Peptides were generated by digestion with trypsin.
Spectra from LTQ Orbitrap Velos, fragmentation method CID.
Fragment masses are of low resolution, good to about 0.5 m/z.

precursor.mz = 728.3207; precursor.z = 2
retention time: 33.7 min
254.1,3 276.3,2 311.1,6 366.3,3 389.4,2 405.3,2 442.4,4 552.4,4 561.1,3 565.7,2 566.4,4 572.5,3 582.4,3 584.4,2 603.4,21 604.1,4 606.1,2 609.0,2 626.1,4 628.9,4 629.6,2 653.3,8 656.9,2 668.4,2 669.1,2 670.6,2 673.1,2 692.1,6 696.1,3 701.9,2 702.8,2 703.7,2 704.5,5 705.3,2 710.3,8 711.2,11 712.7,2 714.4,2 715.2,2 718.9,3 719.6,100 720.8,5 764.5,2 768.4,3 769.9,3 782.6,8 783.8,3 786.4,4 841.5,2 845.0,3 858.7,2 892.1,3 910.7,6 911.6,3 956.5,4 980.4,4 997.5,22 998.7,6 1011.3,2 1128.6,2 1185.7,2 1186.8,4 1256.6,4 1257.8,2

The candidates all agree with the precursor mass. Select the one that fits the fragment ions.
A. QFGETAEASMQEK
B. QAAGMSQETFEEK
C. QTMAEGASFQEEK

B, peptide QAAGMSQETFEEK. b and y ions that find a matching peak: 1 for A, 11 for B and 3 for C.

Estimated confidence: confident
Peak assignments:
254.1  b_3-17
276.3  y_2
311.1  b_4-17
405.3  y_3
442.4  b_5-17
552.4  y_4
653.3  y_5
719.6  precursor-18^2
764.5  y_6-18
782.6  y_6
786.4  b_8-17
980.4  y_8-17
997.5  y_8
998.7  y_8 13C
1128.6  y_9
1185.7  y_10
1256.6  y_11
1257.8  y_11 13C